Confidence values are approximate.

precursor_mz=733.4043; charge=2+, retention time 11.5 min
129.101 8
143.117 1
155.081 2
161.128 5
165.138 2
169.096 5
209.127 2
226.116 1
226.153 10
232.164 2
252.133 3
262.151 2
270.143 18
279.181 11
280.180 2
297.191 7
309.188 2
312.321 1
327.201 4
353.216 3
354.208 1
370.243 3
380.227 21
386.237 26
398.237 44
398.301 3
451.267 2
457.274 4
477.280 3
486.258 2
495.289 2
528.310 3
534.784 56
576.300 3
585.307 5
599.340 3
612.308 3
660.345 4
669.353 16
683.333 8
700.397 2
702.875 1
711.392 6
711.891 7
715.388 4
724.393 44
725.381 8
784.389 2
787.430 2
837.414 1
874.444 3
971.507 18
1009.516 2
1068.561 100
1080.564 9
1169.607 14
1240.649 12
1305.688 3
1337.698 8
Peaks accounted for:
* 1068.561 = y12
* 534.784 = y12++
* 724.393 = p-H2O++
* 398.237 = b4
* 380.227 = b4-H2O
* 270.143 = internal PAT
* 971.507 = y11
* 669.353 = y15++
* 1169.607 = y13
* 1240.649 = y14
* 279.181 = b3-H2O
* 226.153 = b2
* 1337.698 = y15
* 297.191 = b3
* 169.096 = internal PA
* 585.307 = y13++
* 660.345 = y15-H2O++
* 252.133 = internal PAT-H2O
* 477.280 = b5-H2O
* 612.308 = y14-NH3++
* 370.243 = a4
* 576.300 = y13-H2O++
* 787.430 = y9
* 486.258 = y11++
* 495.289 = b5
* 209.127 = b2-NH3
* 155.081 = internal PG
* 226.116 = internal APG
* 354.208 = internal PGAK
Hits:
1. KPATPPSTAAAPGAKT: strong, 90%
Modifications: none | Chemical formula: C64H108N18O21 | Matched intensity: 77% | Precursor neutral mass: 1464.794 Da | Residues whose order the peaks leave open: P6-S7, T8-T16

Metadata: Digest: trypsin. Instrument: Orbitrap Exploris 480; fragmentation: HCD.